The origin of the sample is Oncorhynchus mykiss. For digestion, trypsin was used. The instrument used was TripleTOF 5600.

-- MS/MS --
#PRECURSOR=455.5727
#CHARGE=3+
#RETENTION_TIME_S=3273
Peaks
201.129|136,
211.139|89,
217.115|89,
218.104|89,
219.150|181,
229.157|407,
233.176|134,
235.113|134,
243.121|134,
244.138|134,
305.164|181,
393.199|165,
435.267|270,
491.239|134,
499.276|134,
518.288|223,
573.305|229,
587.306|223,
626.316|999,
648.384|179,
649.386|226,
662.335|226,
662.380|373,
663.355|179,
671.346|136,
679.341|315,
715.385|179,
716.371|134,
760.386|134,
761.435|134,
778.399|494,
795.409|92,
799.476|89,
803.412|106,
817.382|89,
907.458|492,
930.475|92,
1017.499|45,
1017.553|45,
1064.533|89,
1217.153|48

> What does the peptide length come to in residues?
It contains 11 residues.

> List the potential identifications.
LTDKEVDELFR [99%]

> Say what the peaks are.
y(3)	435.267
y(5)	679.341
y(6)	778.399
y(7)	907.458
y(10)^2	626.316
b(5)	587.306
y(2)-NH3	305.164
y(6)-H2O	760.386
y(8)-H2O	1017.553

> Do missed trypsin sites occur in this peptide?
Number missed: 1, directly after K4.

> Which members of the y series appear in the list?
y3, y5, y6, y7 and y10.

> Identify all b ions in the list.
b5.